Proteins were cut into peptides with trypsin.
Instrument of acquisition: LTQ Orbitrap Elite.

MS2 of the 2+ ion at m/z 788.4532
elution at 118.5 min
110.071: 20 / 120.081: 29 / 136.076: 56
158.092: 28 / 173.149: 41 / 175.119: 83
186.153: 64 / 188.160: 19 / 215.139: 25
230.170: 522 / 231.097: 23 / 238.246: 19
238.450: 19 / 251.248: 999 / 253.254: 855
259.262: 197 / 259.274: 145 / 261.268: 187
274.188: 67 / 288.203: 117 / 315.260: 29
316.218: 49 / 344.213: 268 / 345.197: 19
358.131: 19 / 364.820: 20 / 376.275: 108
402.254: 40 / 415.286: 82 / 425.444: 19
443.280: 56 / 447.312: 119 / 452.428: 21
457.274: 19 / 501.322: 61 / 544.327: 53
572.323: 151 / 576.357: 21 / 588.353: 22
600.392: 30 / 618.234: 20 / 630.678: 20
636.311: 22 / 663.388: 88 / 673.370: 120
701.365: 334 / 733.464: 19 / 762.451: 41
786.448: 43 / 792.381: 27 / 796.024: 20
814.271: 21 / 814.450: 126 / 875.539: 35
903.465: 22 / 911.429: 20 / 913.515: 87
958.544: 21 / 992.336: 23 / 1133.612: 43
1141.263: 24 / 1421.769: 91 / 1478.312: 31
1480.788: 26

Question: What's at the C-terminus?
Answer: Lysine [K].

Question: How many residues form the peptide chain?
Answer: Residues: 10.

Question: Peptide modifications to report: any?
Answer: Yes, this peptide carries a TMT 6/10/11-plex tag on the N-terminus and a TMT 6/10/11-plex tag on K10.

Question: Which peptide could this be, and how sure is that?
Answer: [TMT6plex]-NVEEIVSEAK[TMT6plex] (99%)

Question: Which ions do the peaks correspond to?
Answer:
230.17: cleaved tag
316.22: a1
344.21: b1
376.28: y1
415.29: a2
443.28: b2
447.31: y2
544.33: a3
572.32: b3
576.36: y3
663.39: y4
673.37: a4
701.37: b4
762.45: y5
814.45: b5
875.54: y6
913.52: b6

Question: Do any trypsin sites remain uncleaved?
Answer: Zero.

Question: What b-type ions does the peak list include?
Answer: b1, b2, b3, b4, b5 and b6.

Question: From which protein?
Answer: long-chain-fatty-acid--CoA ligase (MGAL_10B048638, A0A8B6BSQ7), residues 175 to 184.